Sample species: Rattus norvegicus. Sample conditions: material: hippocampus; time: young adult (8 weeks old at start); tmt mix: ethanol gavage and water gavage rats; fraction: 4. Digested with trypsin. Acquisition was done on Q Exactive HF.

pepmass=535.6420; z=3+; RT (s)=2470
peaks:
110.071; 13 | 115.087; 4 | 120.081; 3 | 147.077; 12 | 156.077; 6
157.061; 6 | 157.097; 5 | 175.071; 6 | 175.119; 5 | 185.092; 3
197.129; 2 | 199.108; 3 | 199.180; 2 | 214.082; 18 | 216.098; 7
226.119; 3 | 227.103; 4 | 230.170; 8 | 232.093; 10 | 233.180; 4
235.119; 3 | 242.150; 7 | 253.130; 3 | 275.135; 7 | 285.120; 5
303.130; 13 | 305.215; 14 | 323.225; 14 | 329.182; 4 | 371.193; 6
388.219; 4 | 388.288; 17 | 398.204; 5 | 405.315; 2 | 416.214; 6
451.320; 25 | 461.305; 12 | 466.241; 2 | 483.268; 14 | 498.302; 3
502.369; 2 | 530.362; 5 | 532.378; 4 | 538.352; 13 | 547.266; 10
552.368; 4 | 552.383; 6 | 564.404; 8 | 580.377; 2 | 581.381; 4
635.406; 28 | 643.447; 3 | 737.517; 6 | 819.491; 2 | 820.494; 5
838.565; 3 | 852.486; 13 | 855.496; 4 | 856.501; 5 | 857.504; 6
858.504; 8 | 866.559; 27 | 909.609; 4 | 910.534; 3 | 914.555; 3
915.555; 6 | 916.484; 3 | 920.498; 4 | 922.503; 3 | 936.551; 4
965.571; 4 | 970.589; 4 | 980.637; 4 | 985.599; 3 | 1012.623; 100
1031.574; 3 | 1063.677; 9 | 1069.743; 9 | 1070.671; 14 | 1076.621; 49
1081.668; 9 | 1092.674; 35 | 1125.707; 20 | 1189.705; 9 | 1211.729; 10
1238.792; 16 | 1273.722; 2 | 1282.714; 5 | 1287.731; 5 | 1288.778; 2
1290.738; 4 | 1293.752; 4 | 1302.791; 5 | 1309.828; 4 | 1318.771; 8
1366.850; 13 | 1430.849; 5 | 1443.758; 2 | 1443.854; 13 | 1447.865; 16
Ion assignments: 175.119 (y1) | 547.266 (y4) | 1076.621 (y6) | 1189.705 (y7) | 1302.791 (y8) | 1430.849 (y10) | 175.071 (b2) | 232.093 (b3) | 303.130 (b4) | 416.214 (b5) | 483.268 (y4-CH4SO) | 1012.623 (y6-CH4SO) | 1125.707 (y7-CH4SO) | 1238.792 (y8-CH4SO) | 1309.828 (y9-CH4SO) | 1366.850 (y10-CH4SO) | 157.061 (b2-H2O) | 214.082 (b3-H2O) | 285.120 (b4-H2O) | 398.204 (b5-H2O) | 147.077 (a2) | 275.135 (a4) | 388.219 (a5) | 305.215 (cleaved tag)
Suggested sequence: SSGALLPK(+304.21)PQM(+15.99)R
Confidence: fairly confident
Other candidates: SSGALLPK(+304.21)P(+15.99)QMR, doubtful
Share of listed intensity explained: 41% | Backbone bonds with an ion: 7 of 11 | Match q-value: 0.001 | Measured neutral mass: 1603.904 Da